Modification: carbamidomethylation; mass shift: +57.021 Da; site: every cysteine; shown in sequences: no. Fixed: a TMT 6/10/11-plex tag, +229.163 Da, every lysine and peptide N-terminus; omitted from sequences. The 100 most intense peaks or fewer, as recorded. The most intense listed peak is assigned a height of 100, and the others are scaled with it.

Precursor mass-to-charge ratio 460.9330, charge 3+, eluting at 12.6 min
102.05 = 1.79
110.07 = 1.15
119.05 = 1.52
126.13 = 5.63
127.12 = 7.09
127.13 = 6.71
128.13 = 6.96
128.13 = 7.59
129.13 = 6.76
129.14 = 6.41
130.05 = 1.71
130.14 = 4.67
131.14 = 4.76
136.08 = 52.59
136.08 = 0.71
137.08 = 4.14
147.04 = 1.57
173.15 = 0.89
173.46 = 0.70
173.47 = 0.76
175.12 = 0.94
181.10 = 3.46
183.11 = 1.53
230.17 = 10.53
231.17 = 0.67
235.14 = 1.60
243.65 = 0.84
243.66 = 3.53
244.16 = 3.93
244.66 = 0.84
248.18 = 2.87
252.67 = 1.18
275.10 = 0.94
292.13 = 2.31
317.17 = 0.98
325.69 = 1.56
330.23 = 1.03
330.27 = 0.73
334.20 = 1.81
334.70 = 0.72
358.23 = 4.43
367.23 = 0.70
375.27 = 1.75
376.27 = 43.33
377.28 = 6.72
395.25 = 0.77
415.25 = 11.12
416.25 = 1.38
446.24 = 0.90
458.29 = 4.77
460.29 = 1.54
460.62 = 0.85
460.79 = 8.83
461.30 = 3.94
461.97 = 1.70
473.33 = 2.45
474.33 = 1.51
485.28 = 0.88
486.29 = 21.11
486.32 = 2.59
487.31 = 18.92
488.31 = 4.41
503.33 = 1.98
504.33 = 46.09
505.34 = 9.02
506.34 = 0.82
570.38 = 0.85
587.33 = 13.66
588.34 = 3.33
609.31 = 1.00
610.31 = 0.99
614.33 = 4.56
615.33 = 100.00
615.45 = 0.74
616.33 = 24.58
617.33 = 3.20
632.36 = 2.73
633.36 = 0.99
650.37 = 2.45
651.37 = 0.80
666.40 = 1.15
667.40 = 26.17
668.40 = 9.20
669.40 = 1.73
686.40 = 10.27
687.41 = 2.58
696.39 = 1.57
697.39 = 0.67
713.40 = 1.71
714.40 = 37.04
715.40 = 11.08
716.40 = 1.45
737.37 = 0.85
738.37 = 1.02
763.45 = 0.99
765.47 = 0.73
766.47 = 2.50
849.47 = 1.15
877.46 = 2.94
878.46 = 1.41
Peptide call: QGAEVYQK (high, 99%)
Mods: only the fixed ones
Chemical formula: C56[13C]8H103N13[15N]2O18
Theoretical neutral mass: 1379.7815 Da
Precursor error: -3.1 ppm
Backbone bonds with an ion: 7 of 7
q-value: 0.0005
Protein match: Enolase (CTHT_0067300, G0SGR6)
Species: Chaetomium thermophilum
Measured neutral mass: 1379.777 Da
Order not fixed by the main ion series: none
Ion assignments:
y1 376.27
y2 504.33
y2(2+) 252.67
y3 667.40
y3(2+) 334.20
y4 766.47
b1 358.23
b2 415.25
b3 486.29
b4 615.33
b5 714.40
b6 877.46
y2-H2O 486.32
y2-NH3 487.31
y2-NH3(2+) 244.16
y3-NH3 650.37
y3-NH3(2+) 325.69
b5-H2O 696.39
a1 330.23
a3 458.29
a4 587.33
a5 686.40
a6 849.47
YQ internal 292.13
imm. E 102.05
imm. Y 136.08
tag ion 230.17
reporter ion 126.13
reporter ion 127.12
reporter ion 127.13
reporter ion 128.13
reporter ion 128.13
reporter ion 129.13
reporter ion 129.14
reporter ion 130.14
reporter ion 131.14
imm. Y M+1 137.08
tag ion M+1 231.17
y2-NH3(2+) M+1 244.66
y3(2+) M+1 334.70
y1 M+1 377.28
b2 M+1 416.25
y2-NH3 M+1 488.31
y2 M+1 505.34
y2 M+2 506.34
a4 M+1 588.34
b4 M+1 616.33
b4 M+2 617.33
y3-NH3 M+1 651.37
y3 M+1 668.40
y3 M+2 669.40
a5 M+1 687.41
b5-H2O M+1 697.39
b5 M+1 715.40
b5 M+2 716.40
b6 M+1 878.46

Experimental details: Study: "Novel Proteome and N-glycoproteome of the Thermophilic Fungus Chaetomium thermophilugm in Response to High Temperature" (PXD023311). The sample under study is from Thermochaetoides thermophila. Sample details: strain: CGMCC 3.17990; material: mycelium; medium: CCM medium; time: 3 days growth; temperature: 30, 50 and 55 °C mixed in one TMT set; fraction: 16. Enzyme used for proteolysis: trypsin. Setup: Q Exactive Plus, HCD.